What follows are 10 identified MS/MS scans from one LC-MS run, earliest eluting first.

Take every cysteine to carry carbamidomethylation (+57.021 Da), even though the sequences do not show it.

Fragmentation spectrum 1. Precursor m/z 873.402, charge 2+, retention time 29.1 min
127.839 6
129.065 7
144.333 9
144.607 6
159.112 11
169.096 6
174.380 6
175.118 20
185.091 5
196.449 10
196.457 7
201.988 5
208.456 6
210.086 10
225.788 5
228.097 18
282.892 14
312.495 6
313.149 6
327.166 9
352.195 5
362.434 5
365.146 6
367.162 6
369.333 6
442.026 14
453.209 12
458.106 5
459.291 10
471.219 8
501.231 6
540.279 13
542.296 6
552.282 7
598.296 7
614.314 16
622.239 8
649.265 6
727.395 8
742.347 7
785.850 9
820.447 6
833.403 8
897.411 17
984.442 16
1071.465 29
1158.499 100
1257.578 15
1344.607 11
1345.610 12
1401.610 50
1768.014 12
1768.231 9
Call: ASSVGSVSSSSSCSSITR (probable, 90%)
Residues the ladder does not order: A1-V4, S11-T17
What each peak is: 175.118: y1, 897.411: y8, 984.442: y9, 1071.465: y10, 1158.499: y11, 1257.578: y12, 1344.607: y13, 1401.610: y14, 742.347: y15-NH3^2, 785.850: y16-NH3^2, 228.097: b3-H2O, 327.166: b4-H2O, 471.219: b6-H2O, 1345.610: y13 M+1

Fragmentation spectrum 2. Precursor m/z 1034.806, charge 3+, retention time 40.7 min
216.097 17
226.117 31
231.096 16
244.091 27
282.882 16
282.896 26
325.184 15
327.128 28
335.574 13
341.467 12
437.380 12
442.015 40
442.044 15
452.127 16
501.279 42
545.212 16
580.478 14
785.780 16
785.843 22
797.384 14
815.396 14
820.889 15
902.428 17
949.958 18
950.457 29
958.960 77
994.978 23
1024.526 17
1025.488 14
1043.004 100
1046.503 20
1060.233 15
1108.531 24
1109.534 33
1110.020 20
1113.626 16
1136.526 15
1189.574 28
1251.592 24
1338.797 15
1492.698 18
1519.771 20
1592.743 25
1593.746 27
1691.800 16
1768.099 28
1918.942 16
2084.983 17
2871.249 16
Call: NETEQGNNMPAPQVTSSQSSLSSHQTTNK (probable, 90%)
Residues the ladder does not order: N1-E2, T3-N8, P10-A11, P12-Q13, T15-Q18, S19-L21, S23-K29
What each peak is: 815.396: y7, 902.428: y8, 1189.574: y11, 1592.743: y15, 1691.800: y16, 958.960: y18^2, 2084.983: y20, 1043.004: y20^2, 1108.531: y21^2, 244.091: b2, 797.384: y7-H2O, 949.958: y18-H2O^2, 950.457: y18-NH3^2, 327.128: b3-H2O, 216.097: a2, 226.117: int. PQ, 231.096: int. ET, 325.184: int. PQV, 1593.746: y15 M+1

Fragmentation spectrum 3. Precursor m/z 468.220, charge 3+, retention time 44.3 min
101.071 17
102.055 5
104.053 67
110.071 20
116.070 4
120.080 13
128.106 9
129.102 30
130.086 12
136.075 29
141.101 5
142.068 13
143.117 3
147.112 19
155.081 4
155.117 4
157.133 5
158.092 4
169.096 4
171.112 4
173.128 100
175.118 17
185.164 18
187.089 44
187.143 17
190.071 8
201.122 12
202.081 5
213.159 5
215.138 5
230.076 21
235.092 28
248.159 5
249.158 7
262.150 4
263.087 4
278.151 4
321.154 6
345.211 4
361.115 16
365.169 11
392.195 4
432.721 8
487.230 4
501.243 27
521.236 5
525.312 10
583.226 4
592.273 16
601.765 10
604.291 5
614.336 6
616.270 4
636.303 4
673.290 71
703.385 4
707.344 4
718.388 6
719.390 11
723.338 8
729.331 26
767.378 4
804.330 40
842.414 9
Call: TVNDMIHAENMK (confident, 99%)
Residues the ladder does not order: T1-V2, N3-D4
What each peak is: 147.112: y1, 278.151: y2, 392.195: y3, 521.236: y4, 592.273: y5, 729.331: y6, 365.169: y6^2, 842.414: y7, 487.230: y8^2, 601.765: y10^2, 201.122: b2, 129.102: y1-H2O, 130.086: y1-NH3, 173.128: a2, 361.115: int. NDM, 102.055: Imm-E, 104.053: Imm-M, 110.071: Imm-H

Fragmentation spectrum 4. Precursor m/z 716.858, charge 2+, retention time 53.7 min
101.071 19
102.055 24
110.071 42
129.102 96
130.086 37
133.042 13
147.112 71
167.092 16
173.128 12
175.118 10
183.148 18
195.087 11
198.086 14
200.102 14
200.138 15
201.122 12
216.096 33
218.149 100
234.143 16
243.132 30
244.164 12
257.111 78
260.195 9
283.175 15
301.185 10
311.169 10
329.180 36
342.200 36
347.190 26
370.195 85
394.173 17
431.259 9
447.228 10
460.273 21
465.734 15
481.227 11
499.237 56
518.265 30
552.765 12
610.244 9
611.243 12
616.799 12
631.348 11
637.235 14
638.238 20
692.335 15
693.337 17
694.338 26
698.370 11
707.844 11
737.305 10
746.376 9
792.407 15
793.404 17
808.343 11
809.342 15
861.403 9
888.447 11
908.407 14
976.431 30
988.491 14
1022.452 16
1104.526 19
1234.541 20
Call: GGTLKDDEWGNIK (confident, 99%)
Residues the ladder does not order: G1-T3, E8-W9, G10-N11
What each peak is: 147.112: y1, 260.195: y2, 431.259: y4, 746.376: y6, 861.403: y7, 976.431: y8, 1104.526: y9, 552.765: y9^2, 216.096: b3, 329.180: b4, 129.102: y1-H2O, 130.086: y1-NH3, 198.086: b3-H2O, 311.169: b4-H2O, 301.185: a4, 707.844: precursor-H2O^2, 102.055: Imm-E

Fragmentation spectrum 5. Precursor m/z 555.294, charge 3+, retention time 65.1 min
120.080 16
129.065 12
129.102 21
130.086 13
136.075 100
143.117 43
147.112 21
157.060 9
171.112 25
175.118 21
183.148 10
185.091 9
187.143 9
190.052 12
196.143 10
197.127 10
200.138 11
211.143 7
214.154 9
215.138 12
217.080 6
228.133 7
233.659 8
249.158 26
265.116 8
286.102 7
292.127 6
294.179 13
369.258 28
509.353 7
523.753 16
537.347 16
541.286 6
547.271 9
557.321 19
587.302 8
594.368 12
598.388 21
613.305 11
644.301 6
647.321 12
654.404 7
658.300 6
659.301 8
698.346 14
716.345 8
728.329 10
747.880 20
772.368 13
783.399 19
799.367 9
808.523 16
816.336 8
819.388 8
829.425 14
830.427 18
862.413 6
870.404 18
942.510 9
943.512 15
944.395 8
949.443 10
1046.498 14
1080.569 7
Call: VAVNNSHLLEFQHR (probable, 90%)
Residues the ladder does not order: V1-A2, V3-H7, F11-H13
What each peak is: 175.118: y1, 587.302: y4, 716.345: y5, 829.425: y6, 942.510: y7, 171.112: b2, 143.117: a2, 120.080: Imm-F

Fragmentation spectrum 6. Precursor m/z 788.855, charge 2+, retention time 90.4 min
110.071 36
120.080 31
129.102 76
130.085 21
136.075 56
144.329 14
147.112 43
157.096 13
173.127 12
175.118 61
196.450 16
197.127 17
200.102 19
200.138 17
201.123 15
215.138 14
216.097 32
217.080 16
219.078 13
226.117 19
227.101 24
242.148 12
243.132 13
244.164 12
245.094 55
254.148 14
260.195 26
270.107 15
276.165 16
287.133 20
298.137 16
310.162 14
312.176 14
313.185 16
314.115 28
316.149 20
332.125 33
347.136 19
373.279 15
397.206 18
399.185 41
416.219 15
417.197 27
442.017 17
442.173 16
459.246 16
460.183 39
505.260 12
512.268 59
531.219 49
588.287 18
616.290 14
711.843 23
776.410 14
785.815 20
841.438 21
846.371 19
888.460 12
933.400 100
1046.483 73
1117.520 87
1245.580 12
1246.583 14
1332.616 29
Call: [Acetyl]-AMSQALSEEEFHR (confident, 99%)
Residues the ladder does not order: A1-M2
What each peak is: 175.118: y1, 312.176: y2, 459.246: y3, 588.287: y4, 846.371: y6, 933.400: y7, 1046.483: y8, 1117.520: y9, 1245.580: y10, 1332.616: y11, 245.094: b2, 332.125: b3, 460.183: b4, 531.219: b5, 314.115: b3-H2O, 442.173: b4-H2O, 173.127: int. LS-CO, 200.102: int. QA, 201.123: int. LS, 216.097: int. SQ, 217.080: int. SE, 219.078: int. MS, 287.133: int. SQA, 313.185: int. QAL, 347.136: int. MSQ, 110.071: Imm-H, 120.080: Imm-F, 1246.583: y10 M+1

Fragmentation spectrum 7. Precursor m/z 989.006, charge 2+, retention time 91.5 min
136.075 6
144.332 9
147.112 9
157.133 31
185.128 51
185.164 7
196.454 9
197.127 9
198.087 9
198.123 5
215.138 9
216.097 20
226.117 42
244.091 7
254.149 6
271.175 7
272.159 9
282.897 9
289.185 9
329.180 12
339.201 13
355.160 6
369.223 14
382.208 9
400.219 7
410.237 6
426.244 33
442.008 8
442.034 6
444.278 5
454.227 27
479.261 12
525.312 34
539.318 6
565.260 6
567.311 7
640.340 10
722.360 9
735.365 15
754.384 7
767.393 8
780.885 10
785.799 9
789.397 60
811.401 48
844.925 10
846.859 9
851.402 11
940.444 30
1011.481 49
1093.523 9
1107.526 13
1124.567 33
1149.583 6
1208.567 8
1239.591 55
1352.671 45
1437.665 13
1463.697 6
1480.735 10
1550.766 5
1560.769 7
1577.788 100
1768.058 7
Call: ALSQPQLDLAEGNDVGPPR (confident, 99%)
Residues the ladder does not order: A1-L2, P17-R19
What each peak is: 369.223: y3, 426.244: y4, 525.312: y5, 640.340: y6, 754.384: y7, 811.401: y8, 940.444: y9, 1011.481: y10, 1124.567: y11, 1239.591: y12, 1352.671: y13, 1480.735: y14, 1577.788: y15, 789.397: y15^2, 185.128: b2, 272.159: b3, 400.219: b4, 1463.697: y14-NH3, 1560.769: y15-NH3, 780.885: y15-NH3^2, 254.149: b3-H2O, 382.208: b4-H2O, 479.261: b5-H2O, 1149.583: b11-NH3, 157.133: a2, 198.087: int. SQ-H2O, 198.123: int. QP-CO, 216.097: int. SQ, 226.117: int. QP, 329.180: int. LSQ, 339.201: int. PQL, 454.227: int. PQLD, 567.311: int. PQLDL

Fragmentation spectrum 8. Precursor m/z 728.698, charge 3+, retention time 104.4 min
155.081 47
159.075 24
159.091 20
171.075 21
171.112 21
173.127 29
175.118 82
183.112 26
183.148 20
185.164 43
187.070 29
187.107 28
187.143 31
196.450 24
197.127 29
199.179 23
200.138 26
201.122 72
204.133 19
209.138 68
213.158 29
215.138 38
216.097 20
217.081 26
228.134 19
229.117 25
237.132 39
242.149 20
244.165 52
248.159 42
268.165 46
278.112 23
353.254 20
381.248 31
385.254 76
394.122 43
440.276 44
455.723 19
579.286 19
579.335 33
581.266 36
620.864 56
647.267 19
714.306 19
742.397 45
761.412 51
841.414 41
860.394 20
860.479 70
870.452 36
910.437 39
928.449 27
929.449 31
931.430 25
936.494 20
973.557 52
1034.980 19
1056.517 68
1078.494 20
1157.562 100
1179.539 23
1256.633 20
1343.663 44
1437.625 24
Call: HVGTDAFLSVTGEQYGHPIR (confident, 99%)
Residues the ladder does not order: H1-V2, G3-A6, F7-L8, G12-E13, G16-H17, P18-I19
What each peak is: 175.118: y1, 385.254: y3, 579.335: y5, 742.397: y6, 870.452: y7, 1056.517: y9, 1157.562: y10, 579.286: y10^2, 1256.633: y11, 1343.663: y12, 237.132: b2, 581.266: b6, 841.414: b8, 928.449: b9, 910.437: b9-H2O, 455.723: b9-H2O^2, 209.138: a2, 929.449: b9 M+1

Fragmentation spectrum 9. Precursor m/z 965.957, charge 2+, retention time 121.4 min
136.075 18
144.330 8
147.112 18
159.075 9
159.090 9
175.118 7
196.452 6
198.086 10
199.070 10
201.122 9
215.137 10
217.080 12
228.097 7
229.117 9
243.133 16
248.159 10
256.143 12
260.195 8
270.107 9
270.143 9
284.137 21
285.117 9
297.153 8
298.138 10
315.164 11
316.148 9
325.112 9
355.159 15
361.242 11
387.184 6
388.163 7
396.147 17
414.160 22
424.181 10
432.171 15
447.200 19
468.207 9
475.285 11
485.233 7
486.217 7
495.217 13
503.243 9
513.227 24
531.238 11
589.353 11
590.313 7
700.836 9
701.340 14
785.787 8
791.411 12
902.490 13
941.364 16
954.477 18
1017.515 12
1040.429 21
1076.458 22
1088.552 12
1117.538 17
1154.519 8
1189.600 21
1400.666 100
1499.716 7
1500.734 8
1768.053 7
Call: GSASEVPWYYSDEVLTK (confident, 99%)
Residues the ladder does not order: G1-E5, P7-W8, S11-D12, E13-V14
What each peak is: 147.112: y1, 248.159: y2, 361.242: y3, 589.353: y5, 791.411: y7, 954.477: y8, 1117.538: y9, 1400.666: y11, 700.836: y11^2, 432.171: b5, 531.238: b6, 198.086: b3-H2O, 285.117: b4-H2O, 414.160: b5-H2O, 513.227: b6-H2O, 503.243: a6, 298.138: int. SEV-H2O, 316.148: int. SEV, 387.184: int. ASEV, 447.200: int. PWY, 136.075: Imm-Y, 159.090: Imm-W, 701.340: y11^2 M+1

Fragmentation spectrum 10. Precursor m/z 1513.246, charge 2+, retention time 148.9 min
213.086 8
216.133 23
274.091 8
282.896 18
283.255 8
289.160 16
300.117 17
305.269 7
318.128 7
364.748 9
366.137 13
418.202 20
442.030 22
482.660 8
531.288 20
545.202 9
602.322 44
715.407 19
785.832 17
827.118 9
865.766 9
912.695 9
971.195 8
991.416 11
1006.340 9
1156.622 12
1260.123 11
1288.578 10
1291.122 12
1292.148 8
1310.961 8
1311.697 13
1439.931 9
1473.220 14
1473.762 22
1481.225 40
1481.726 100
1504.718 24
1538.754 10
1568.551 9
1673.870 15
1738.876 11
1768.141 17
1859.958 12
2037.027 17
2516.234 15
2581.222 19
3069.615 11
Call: [Acetyl]-STSKPNMSDLGQSLYAM[Oxidation]AEQLIALENR (probable, 85%) / other (unlikely, 15%)
Residues the ladder does not order: S1-S3, K4-Q12, S13-M17, A18-L21, N26-R27
What each peak is: 289.160: y2, 418.202: y3, 531.288: y4, 602.322: y5, 715.407: y6, 1156.622: y10, 318.128: b3, 1288.578: b12, 1473.762: y13-CH4SO, 1673.870: y15-CH4SO, 2516.234: y23-CH4SO, 213.086: b2-H2O, 300.117: b3-H2O, 1481.225: precursor-CH4SO^2, 1504.718: precursor-NH3^2, 545.202: int. PNMSD, 1481.726: precursor-CH4SO^2 M+1

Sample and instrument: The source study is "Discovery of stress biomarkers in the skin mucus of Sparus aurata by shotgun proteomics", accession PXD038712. Organism: Sparus aurata. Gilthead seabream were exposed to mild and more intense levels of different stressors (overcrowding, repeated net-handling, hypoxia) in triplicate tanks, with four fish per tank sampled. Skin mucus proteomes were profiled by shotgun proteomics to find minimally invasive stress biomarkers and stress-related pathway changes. Sample details: material: skin mucus; treatment: repeated net-handling. Enzymatic digestion was performed using trypsin. Spectra from Q Exactive.